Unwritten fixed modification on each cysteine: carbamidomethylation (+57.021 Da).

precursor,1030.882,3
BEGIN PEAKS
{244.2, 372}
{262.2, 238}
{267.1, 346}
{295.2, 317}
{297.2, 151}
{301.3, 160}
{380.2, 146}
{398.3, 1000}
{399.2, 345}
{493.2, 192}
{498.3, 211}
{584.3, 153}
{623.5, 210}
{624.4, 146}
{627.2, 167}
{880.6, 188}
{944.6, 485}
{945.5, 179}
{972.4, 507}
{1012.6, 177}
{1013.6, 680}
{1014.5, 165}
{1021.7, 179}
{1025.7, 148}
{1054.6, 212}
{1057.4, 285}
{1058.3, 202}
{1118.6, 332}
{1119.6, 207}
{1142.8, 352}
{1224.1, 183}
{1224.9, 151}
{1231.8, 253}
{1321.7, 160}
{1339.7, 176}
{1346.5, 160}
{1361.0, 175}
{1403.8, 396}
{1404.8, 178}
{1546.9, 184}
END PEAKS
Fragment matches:
301.3,y3 +PGK
398.3,y4 +P
1361.0,y13
1546.9,y15 +AD
972.4,y19²⁺
1057.4,y21²⁺ +GL
1142.8,y23²⁺ +GI
1224.1,y24²⁺ +Y
380.2,y4-H2O
498.3,b5-NH3
627.2,b6-NH3
244.2,a3
399.2,y4 isotope
Putative peptide: VTAENEYGIGLPAQTADPIKVAEVPQ[+0.9840]PPGK (0.55); or VTAENEYGIGLPAQTADPIKVAEVPQPPGK selected as M+1 (0.15); or VTAENEYGIGLPAQ[+0.9840]TADPIKVAEVPQPPGK (0.10)
Measured neutral mass: 3089.624 Da

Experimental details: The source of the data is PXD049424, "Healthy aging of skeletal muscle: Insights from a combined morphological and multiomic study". Sampled organism(s): Homo sapiens. Experimental condition: material: skeletal muscle biopsy; clinical group: healthy (no neuromuscular disorder); extract: whole tissue protein lysate, tryptic digest. Proteins were digested with trypsin. Acquisition details: instrument Orbitrap Fusion Lumos, fragmentation HCD. Expect fragment mass errors of up to 0.5 m/z.